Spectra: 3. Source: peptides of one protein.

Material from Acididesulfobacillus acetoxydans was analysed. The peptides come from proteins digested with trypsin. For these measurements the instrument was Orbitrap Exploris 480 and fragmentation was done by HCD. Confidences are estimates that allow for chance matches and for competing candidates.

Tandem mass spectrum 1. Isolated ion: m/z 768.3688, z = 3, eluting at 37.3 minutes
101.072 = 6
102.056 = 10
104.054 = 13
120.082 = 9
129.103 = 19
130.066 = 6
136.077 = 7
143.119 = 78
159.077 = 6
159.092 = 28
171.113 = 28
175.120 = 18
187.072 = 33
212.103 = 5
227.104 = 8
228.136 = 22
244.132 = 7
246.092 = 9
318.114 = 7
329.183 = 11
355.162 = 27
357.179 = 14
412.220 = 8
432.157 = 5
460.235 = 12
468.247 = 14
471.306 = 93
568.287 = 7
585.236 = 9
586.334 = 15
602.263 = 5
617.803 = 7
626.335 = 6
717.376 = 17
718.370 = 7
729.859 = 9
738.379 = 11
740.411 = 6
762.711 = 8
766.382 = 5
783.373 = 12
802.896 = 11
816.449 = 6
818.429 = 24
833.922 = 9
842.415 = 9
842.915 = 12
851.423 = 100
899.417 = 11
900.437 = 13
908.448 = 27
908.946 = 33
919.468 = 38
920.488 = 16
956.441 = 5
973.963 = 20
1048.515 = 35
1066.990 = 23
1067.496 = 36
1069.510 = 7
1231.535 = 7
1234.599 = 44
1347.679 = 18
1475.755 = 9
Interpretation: GLGEMNPEQLWETTMDPAKR [near certain]
Peak annotations:
| m/z | ion |
|---|---|
| 175.120 | y1 |
| 471.306 | y4 |
| 586.334 | y5 |
| 717.376 | y6 |
| 818.429 | y7 |
| 919.468 | y8 |
| 460.235 | y8^2 |
| 1048.515 | y9 |
| 1234.599 | y10 |
| 617.803 | y10^2 |
| 1347.679 | y11 |
| 1475.755 | y12 |
| 738.379 | y12^2 |
| 802.896 | y13^2 |
| 851.423 | y14^2 |
| 908.448 | y15^2 |
| 973.963 | y16^2 |
| 1066.990 | y18^2 |
| 171.113 | b2 |
| 228.136 | b3 |
| 357.179 | b4 |
| 602.263 | b6 |
| 1069.510 | b10 |
| 729.859 | y12-17^2 |
| 842.415 | y14-18^2 |
| 842.915 | y14-17^2 |
| 585.236 | b6-17 |
| 143.119 | a2 |
| 329.183 | a4 |
| 159.077 | int GE-28 |
| 187.072 | int GE |
| 212.103 | int NP |
| 227.104 | int PE |
| 246.092 | int MN |
| 318.114 | int GEM |
| 355.162 | int PEQ |
| 412.220 | int DPAK |
| 432.157 | int GEMN |
| 468.247 | int PEQL |
| 783.373 | int PEQLWE |
| 101.072 | imm(Q) |
| 102.056 | imm(E) |
| 104.054 | imm(M) |
| 159.092 | imm(W) |
| 908.946 | y15^2 13C |
| 1067.496 | y18^2 13C |

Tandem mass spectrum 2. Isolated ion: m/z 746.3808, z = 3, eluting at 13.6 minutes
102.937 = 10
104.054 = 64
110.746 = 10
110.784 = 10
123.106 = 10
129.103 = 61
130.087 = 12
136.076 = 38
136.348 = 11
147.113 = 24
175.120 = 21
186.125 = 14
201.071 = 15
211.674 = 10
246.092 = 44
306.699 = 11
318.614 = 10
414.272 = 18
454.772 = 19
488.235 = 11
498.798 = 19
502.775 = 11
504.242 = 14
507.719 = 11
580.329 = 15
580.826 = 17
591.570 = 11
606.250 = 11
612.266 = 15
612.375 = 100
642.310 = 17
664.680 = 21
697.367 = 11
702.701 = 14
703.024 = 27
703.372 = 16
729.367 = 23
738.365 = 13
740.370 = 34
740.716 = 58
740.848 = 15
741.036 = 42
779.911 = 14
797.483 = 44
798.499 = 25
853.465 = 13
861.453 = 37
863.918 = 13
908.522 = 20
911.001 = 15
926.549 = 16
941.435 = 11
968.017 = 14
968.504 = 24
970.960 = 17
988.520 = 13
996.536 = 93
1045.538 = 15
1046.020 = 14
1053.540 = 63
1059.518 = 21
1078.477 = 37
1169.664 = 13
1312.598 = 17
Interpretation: MNGNVYRQDYAQGKPTGPLK [near certain]
Peak annotations:
| m/z | ion |
|---|---|
| 147.113 | y1 |
| 414.272 | y4 |
| 612.375 | y6 |
| 797.483 | y8 |
| 498.798 | y10^2 |
| 580.329 | y11^2 |
| 779.911 | y14^2 |
| 861.453 | y15^2 |
| 911.001 | y16^2 |
| 968.017 | y17^2 |
| 996.536 | y18^2 |
| 664.680 | y18^3 |
| 1053.540 | y19^2 |
| 702.701 | y19^3 |
| 246.092 | b2 |
| 1078.477 | b9 |
| 1312.598 | b11 |
| 1046.020 | b19^2 |
| 129.103 | y1-18 |
| 130.087 | y1-17 |
| 908.522 | y9-17 |
| 454.772 | y9-17^2 |
| 612.266 | b10-18^2 |
| 740.370 | precursor-18^3 |
| 186.125 | int GK |
| 104.054 | imm(M) |
| 136.076 | imm(Y) |
| 580.826 | y11^2 13C |

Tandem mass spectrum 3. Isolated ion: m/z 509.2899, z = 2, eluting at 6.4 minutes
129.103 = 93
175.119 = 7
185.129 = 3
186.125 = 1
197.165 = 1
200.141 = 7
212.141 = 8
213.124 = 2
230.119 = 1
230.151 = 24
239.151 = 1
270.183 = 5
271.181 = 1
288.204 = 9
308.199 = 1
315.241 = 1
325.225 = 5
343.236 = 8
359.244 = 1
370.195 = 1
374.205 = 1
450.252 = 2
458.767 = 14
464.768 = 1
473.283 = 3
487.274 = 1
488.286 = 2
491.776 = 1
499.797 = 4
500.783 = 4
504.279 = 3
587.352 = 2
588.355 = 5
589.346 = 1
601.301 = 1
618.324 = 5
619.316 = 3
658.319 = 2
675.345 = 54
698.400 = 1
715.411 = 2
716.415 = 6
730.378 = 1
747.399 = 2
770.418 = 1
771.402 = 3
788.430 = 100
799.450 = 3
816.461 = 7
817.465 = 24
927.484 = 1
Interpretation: TKLGNSEIR [near certain]
Peak annotations:
| m/z | ion |
|---|---|
| 175.119 | y1 |
| 288.204 | y2 |
| 504.279 | y4 |
| 618.324 | y5 |
| 675.345 | y6 |
| 788.430 | y7 |
| 458.767 | y8^2 |
| 230.151 | b2 |
| 343.236 | b3 |
| 730.378 | b7 |
| 271.181 | y2-17 |
| 601.301 | y5-17 |
| 658.319 | y6-17 |
| 770.418 | y7-18 |
| 771.402 | y7-17 |
| 450.252 | y8-17^2 |
| 212.141 | b2-18 |
| 213.124 | b2-17 |
| 325.225 | b3-18 |
| 315.241 | a3 |

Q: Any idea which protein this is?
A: DNA gyrase subunit B (gyrB, A0A8S0WL58).

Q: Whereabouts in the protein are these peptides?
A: MNGNVYRQDYAQGKPTGPLK (176-195), TKLGNSEIR (379-387), GLGEMNPEQLWETTMDPAKR (611-630).

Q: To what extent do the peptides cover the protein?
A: 49 of the 674 residues, or 7%.